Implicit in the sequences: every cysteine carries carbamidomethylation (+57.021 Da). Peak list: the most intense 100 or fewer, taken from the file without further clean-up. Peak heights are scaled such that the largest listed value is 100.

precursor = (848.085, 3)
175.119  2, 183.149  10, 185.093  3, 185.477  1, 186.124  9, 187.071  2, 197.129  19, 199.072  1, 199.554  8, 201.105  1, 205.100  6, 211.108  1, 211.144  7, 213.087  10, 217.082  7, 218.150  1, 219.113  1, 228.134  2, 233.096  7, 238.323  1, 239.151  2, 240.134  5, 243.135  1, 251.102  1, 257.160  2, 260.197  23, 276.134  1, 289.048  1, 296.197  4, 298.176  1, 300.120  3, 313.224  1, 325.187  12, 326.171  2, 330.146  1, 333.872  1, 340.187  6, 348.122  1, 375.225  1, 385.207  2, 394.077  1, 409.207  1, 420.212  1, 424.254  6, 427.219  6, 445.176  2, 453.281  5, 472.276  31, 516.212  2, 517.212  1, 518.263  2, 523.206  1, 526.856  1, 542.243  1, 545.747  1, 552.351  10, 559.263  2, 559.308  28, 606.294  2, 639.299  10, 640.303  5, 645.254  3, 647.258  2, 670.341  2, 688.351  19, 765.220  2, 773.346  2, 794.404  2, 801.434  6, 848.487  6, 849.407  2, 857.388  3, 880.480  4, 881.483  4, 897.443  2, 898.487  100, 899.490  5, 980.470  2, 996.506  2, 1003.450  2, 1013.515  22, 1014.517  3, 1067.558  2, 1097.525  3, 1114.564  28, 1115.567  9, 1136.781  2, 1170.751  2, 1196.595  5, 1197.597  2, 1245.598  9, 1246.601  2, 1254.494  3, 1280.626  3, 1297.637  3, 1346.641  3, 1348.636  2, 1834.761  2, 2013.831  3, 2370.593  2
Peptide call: VPVQKPMTDAETMTDPIESPDIK (confidence 99%)
Calculated monoisotopic mass: 2541.2342 Da; Protein: TMF_TATA_bd domain-containing protein (A0A3Q0KU06); Protein positions: 394-416; Protein's organism: Schistosoma mansoni; Order taken from the database: V1-P2, P6-A10, I22-K23
Peak assignments:
- internal-PI-CO, 183.149
- internal-SP, 185.093
- internal-DA, 187.071
- b2, 197.129
- internal-TD-H2O, 199.072
- internal-MT-CO, 205.100
- internal-PI, 211.144
- internal-DP, 213.087
- internal-TD, 217.082
- internal-VQ, 228.134
- internal-MT, 233.096
- internal-IE, 243.135
- internal-QK, 257.160
- y2, 260.197
- b3, 296.197
- internal-SPD, 300.120
- internal-PVQ, 325.187
- internal-DPI, 326.171
- internal-PMT, 330.146
- internal-PIE, 340.187
- internal-MTD, 348.122
- y3, 375.225
- b4, 424.254
- internal-TDPI, 427.219
- internal-PMTD, 445.176
- internal-PVQK, 453.281
- y4, 472.276
- internal-PMTDA, 516.212
- internal-PMTDA iso1, 517.212
- b5, 552.351
- y5, 559.308
- internal-PIESPD, 639.299
- internal-PIESPD iso1, 640.303
- internal-PMTDAE, 645.254
- y6-H2O, 670.341
- y6, 688.351
- y7, 801.434
- y8-H2O, 880.480
- y8-H2O iso1, 881.483
- y8, 898.487
- y8 iso1, 899.490
- y9, 1013.515
- y9 iso1, 1014.517
- b10, 1067.558
- y10-NH3, 1097.525
- y10, 1114.564
- y10 iso1, 1115.567
- b11, 1196.595
- b11 iso1, 1197.597
- y11, 1245.598
- y11 iso1, 1246.601
- b12-NH3, 1280.626
- b12, 1297.637
- y12, 1346.641

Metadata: Organism(s): Schistosoma mansoni. Conditions of this sample: material: esophageal fragment; time: adult, 45 days after mouse infection. The digesting enzyme was trypsin.